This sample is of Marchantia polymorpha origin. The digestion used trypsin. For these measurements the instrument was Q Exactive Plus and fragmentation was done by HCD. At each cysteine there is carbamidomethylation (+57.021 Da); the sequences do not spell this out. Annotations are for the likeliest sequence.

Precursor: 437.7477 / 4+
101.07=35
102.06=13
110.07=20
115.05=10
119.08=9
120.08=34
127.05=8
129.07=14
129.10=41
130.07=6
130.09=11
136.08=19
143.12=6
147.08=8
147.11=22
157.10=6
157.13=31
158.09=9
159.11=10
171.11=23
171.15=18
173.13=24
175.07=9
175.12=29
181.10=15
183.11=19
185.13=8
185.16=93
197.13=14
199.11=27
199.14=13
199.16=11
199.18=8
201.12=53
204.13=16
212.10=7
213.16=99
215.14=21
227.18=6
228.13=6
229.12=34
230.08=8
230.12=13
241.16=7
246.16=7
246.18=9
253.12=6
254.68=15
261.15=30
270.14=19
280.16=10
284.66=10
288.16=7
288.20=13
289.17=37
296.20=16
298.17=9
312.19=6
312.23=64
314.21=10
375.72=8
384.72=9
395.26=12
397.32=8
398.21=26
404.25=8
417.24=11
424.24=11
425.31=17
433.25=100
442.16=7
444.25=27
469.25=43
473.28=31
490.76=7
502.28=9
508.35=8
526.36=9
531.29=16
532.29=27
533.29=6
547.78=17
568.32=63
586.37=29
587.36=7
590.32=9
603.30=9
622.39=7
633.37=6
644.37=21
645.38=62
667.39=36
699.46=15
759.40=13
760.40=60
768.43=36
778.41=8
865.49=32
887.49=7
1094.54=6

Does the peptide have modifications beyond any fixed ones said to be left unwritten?
Modifications to report: none.

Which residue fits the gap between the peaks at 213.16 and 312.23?
The step is 99.07; valine (V) has residue mass 99.07 and matches it.

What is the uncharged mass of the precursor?
Subtract 1.00728 from the m/z and multiply the result by 4: 1746.962 Da.

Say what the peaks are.
101.07 is immonium Q, 110.07 is immonium H, 115.05 is internal GG, 129.10 is y1-H2O, 130.09 is y1-NH3, 143.12 is internal VA-CO, 147.11 is y1, 171.11 is internal VA, 171.15 is internal VV-CO, 173.13 is internal TV-CO, 181.10 is internal PT-H2O, 183.11 is internal TV-H2O, 185.16 is a2, 197.13 is internal IT-H2O, 199.11 is internal PT, 199.14 is internal VV, 201.12 is internal TV, 204.13 is y2, 213.16 is b2, 215.14 is internal IT, 230.08 is internal GGD, 261.15 is y3, 280.16 is internal PTV-H2O, 284.66 is y6++, 289.17 is y9+++, 296.20 is internal VIT-H2O, 298.17 is internal PTV, 312.23 is b3, 314.21 is internal VIT, 375.72 is y8-H2O++, 384.72 is y8++, 397.32 is a4, 398.21 is y4, 424.24 is y9-H2O++, 425.31 is b4, 433.25 is y9++, 469.25 is y5, 490.76 is y10++, 508.35 is b5-H2O, 526.36 is b5, 547.78 is y12++, 568.32 is y6, 603.30 is y13-NH3++, 667.39 is y7, 768.43 is y8, 865.49 is y9

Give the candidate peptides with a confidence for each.
IVVITQGGDPTVVAHGGK - very strong, 99%
Another precursor seems to contribute: LDLNLER, charge 2, m/z 436.75; its peaks: 175.12 is y1, 229.12 is b2, 417.24 is y3, 531.29 is y4, 644.37 is y5, 759.40 is y6